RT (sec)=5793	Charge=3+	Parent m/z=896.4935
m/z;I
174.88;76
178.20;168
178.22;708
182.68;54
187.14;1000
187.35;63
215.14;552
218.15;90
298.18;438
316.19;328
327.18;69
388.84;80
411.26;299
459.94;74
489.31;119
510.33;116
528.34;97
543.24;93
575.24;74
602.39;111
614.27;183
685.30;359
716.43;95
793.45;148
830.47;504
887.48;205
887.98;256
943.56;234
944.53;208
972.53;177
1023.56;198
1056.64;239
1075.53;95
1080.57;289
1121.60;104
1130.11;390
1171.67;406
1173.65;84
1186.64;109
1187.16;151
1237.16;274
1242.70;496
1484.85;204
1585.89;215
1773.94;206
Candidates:
1) TLTIVDTGIGMTK[+114.0429]ADLINNLGTIAK: 50%
2) TLTLVDTGIGMTK[+114.0429]ADLINNLGTIAK: 50%
The I/L forms fit the peaks equally well.
Observed mass: 2686.459 Da
Annotated peaks, taking the likeliest candidate: {"218.15": "y2 +AK", "489.31": "y5 +GTI", "602.39": "y6 +L", "716.43": "y7 +N", "830.47": "y8 +N", "943.56": "y9 +I", "1056.64": "y10 +L", "1171.67": "y11 +D", "1242.70": "y12 +A", "1484.85": "y13 +K[+114.0429]", "1585.89": "y14 +T", "793.45": "y14²⁺", "1773.94": "y16 +GM", "887.48": "y16²⁺", "972.53": "y18²⁺ +GI", "1080.57": "y20²⁺ +DT", "1130.11": "y21²⁺ +V", "1186.64": "y22²⁺ +I", "1237.16": "y23²⁺ +T", "215.14": "b2 +TL", "316.19": "b3 +T", "528.34": "b5 +IV", "298.18": "b3-H2O", "411.26": "b4-H2O", "510.33": "b5-H2O", "187.14": "a2", "887.98": "y16²⁺+i"}

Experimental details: The sample was obtained from Homo sapiens. Recorded for this sample: strain: HEK293T; material: cells; extract: K-ε-GG ubiquitin remnant peptide enrichment. Protease: trypsin. For these measurements the instrument was Orbitrap Fusion Lumos and fragmentation was done by HCD.